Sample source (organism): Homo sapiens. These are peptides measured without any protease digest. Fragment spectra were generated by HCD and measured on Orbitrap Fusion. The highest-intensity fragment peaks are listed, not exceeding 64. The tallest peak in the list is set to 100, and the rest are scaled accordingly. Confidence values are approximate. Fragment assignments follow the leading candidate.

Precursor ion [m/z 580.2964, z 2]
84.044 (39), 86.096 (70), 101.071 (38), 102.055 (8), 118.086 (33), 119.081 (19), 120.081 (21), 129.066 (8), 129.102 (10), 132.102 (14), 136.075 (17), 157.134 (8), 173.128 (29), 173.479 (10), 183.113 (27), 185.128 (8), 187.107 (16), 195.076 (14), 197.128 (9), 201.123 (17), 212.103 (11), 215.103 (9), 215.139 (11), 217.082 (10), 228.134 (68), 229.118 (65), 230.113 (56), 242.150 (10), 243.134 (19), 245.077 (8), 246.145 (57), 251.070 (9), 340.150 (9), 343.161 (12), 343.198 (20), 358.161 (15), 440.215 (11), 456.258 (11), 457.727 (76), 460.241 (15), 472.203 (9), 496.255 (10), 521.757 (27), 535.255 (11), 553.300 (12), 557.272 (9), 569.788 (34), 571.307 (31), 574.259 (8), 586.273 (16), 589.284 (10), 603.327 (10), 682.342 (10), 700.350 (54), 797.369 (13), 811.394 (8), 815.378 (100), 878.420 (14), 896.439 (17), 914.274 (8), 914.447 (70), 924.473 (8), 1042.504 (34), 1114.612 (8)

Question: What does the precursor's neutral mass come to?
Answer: The calculation (m/z − 1.00728) × 2 returns 1158.578 Da.

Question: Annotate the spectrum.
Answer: 118.09 [y1+]; 246.15 [y2+]; 460.24 [y4+]; 589.28 [y5+]; 230.11 [b2+]; 343.20 [b3+]; 571.31 [b5+]; 700.35 [b6+]; 815.38 [b7+]; 914.45 [b8+]; 1042.50 [b9+]; 228.13 [y2-H2O+]; 229.12 [y2-NH3+]; 212.10 [b2-H2O+]; 440.22 [b4-H2O+]; 553.30 [b5-H2O+]; 682.34 [b6-H2O+]; 797.37 [b7-H2O+]; 896.44 [b8-H2O+]; 187.11 [DV-CO internal]; 215.10 [DV internal]; 215.14 [LE-CO internal]; 217.08 [ED-CO internal]; 242.15 [QL internal]; 243.13 [LE internal]; 245.08 [ED internal]; 340.15 [DLE-H2O internal]; 343.16 [DVQ internal]; 358.16 [DLE internal]; 472.20 [EDVQ internal]; 84.04 [imm E-H2O]; 86.10 [imm L/I]; 101.07 [imm Q]; 102.06 [imm E]

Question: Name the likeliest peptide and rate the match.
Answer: TQLDLEDVQV
Match probability: 99%

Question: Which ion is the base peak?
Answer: m/z 815.378 is labelled b7+, which refers to the first 7 residues (TQLDLED), charge 1+.

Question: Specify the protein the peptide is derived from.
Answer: Structural maintenance of chromosomes protein 4 (SMC4, Q9NTJ3), residues 391 to 400.

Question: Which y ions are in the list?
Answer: y1, y2, y4 and y5.